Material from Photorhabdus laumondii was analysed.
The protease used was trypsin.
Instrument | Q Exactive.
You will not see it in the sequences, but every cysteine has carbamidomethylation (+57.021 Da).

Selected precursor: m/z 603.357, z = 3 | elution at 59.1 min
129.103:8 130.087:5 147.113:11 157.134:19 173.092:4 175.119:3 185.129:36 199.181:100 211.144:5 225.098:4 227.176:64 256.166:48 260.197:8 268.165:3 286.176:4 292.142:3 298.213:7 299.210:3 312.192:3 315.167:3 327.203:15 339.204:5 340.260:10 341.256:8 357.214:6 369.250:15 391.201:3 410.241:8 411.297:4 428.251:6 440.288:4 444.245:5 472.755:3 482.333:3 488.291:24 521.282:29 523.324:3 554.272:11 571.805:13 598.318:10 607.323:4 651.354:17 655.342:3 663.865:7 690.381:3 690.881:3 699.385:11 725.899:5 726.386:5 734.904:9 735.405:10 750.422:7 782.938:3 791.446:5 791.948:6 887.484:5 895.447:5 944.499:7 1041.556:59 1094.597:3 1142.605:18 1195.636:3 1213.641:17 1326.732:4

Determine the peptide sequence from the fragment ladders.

The 3+ precursor at m/z 603.357 corresponds to a neutral mass of 1807.049 Da.

y series read C-terminus first; origin at water plus a proton (19.018):
y1 147.113: +128.095 = K
y2 260.197: +113.084 = L/I
y4 488.291: +228.094 = maybe D + L/I, or E + V, or M + P, or N + N; order not shown
y5 651.354: +163.063 = Y
y6 750.422: +99.068 = V
y7 887.484: +137.062 = H
y8 944.499: +57.015 = G
y9 1041.556: +97.057 = P
y10 1142.605: +101.049 = T
y11 1213.641: +71.036 = A
y12 1326.732: +113.091 = L/I
Intact peptide (MH+) less the final y ion: 481.32 = a gap, not read here

For the b series, read from the N-terminus and start from a proton (1.007):
b2 227.176: +226.169 = a gap consistent with L/I + L/I
b3 340.260: +113.084 = L/I
b4 411.297: +71.037 = A
b5 482.333: +71.036 = A

What the steps support is [gap 226.169]LAALATPGHVY[gap 228.094]LK; they leave the rest open. I and L are not distinguished.

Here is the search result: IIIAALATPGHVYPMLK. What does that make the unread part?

The gap of 226.169 is II, calculated 226.168.
The gap of 228.094 is PM, calculated 228.093.
The whole peptide comes to 1807.043 Da, against 1807.049 measured.

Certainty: 99%
Explained peaks: y1-18 = 129.103, y1-17 = 130.087, y1 = 147.113, internal IA-28 = 157.134, internal AT = 173.092, internal IA = 185.129, a2 = 199.181, b2 = 227.176, internal IAA = 256.166, y2 = 260.197, internal LAT-18 = 268.165, internal LAT = 286.176, internal PGH = 292.142, internal IIA = 298.213, internal AALA = 327.203, b3 = 340.260, internal ALAT = 357.214, internal IIAA = 369.250, b4 = 411.297, y7(2+) = 444.245, y8(2+) = 472.755, b5 = 482.333, y4 = 488.291, y9(2+) = 521.282, internal PGHVY = 554.272, y10(2+) = 571.805, y11-18(2+) = 598.318, y11(2+) = 607.323, y5 = 651.354, y12(2+) = 663.865, y13-18(2+) = 690.381, y13-18(2+) 13C = 690.881, y13(2+) = 699.385, y14-18(2+) = 725.899, y14-17(2+) = 726.386, y14(2+) = 734.904, y14(2+) 13C = 735.405, y6 = 750.422, y15-17(2+) = 782.938, y15(2+) = 791.446, y15(2+) 13C = 791.948, y7 = 887.484, y8 = 944.499, y9 = 1041.556, y10 = 1142.605, y11-18 = 1195.636, y11 = 1213.641, y12 = 1326.732